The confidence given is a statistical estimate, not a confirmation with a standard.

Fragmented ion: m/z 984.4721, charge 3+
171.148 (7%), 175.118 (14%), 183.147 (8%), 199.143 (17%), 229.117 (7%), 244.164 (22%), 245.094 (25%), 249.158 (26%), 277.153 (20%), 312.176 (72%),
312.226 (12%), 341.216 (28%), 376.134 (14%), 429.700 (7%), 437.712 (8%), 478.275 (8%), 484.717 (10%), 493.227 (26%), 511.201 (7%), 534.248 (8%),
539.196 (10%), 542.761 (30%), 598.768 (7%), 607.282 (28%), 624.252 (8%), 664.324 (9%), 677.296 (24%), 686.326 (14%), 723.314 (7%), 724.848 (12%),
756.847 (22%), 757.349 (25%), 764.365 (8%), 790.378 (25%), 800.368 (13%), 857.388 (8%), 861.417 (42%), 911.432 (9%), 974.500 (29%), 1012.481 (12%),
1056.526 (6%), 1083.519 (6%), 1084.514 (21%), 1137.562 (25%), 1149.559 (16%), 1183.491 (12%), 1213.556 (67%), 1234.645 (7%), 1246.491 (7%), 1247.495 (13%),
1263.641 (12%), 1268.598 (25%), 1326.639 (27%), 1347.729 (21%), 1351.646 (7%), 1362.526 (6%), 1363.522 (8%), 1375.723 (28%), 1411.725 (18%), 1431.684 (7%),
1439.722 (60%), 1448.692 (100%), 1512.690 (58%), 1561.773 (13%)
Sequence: DRPM[+15.9949]AVNGQVEILPM[+15.9949]MYLALSYDHR
How sure: 0.85
Competing matches: DRPM[+15.9949]AVNGQVEILPMM[+15.9949]YLALSYDHR - 0.15
The peaks do not settle the modification site.
Mods: oxidation on M4 and oxidation on M15; Monoisotopic mass: 2950.4140 Da; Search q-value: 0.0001; Precursor neutral mass: 2950.394 Da; Stretches of unproven order: D1-V6, P14-M15, S21-D23
Marked peaks (top candidate): 175.12 (y1); 312.18 (y2); 677.30 (y5); 790.38 (y6); 861.42 (y7); 974.50 (y8); 1137.56 (y9); 1268.60 (y10); 1512.69 (y12); 756.85 (y12²⁺); 686.33 (b6); 800.37 (b7); 857.39 (b8); 493.23 (b9²⁺); 1084.51 (b10); 542.76 (b10²⁺); 1213.56 (b11); 607.28 (b11²⁺); 1326.64 (b12); 1439.72 (b13); 1351.65 (y11-CH4SO); 1448.69 (y12-CH4SO); 724.85 (y12-CH4SO²⁺); 1561.77 (y13-CH4SO); 484.72 (b9-NH3²⁺); 534.25 (b10-NH3²⁺); 1149.56 (b11-CH4SO); 598.77 (b11-NH3²⁺); 1375.72 (b13-CH4SO); 1056.53 (a10); 1411.73 (a13); 229.12 (internal-VE); 245.09 (internal-PM[+15.9949]); 249.16 (internal-YL-CO); 277.15 (internal-YL); 376.13 (internal-PM[+15.9949]M); 539.20 (internal-PM[+15.9949]MY); 723.31 (internal-PM[+15.9949]MYLA); 757.35 (y12²⁺ iso1)

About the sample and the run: The protease used was trypsin. MS instrument: Orbitrap Fusion Lumos | fragmentation: HCD.